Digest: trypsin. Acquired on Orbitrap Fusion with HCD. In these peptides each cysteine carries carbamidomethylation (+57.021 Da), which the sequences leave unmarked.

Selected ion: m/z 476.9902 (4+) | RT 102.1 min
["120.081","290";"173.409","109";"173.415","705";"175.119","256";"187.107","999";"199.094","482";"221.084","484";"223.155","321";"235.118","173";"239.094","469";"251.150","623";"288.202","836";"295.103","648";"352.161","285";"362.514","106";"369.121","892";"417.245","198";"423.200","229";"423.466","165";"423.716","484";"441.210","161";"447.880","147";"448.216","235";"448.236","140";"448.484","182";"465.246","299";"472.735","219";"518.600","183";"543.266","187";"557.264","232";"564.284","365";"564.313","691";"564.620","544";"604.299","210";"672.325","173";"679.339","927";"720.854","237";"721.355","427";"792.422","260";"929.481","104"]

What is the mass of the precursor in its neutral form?
With 1.00728 as the proton mass, (m/z − 1.00728) × 4 = 1903.932 Da.

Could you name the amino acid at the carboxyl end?
Arginine, i.e. R.

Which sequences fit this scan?
DVHLPHNYHIDFEIR (confidence 99%)

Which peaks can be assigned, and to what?
120.081 [immonium F] | 175.119 [y1] | 187.107 [a2] | 223.155 [int. HL-CO] | 235.118 [int. PH] | 251.150 [int. HL] | 288.202 [y2] | 352.161 [b3] | 417.245 [y3] | 423.466 [y13^4] | 447.880 [b11^3] | 448.216 [b11^3 13C] | 448.236 [y14^4] | 448.484 [y14^4 13C] | 465.246 [b4] | 472.735 [parent-NH3^4] | 518.600 [y12^3] | 557.264 [b9^2] | 564.284 [y13^3] | 564.313 [y4] | 564.620 [y13^3 13C] | 672.325 [y10^2] | 679.339 [y5] | 720.854 [y11^2] | 792.422 [y6] | 929.481 [y7]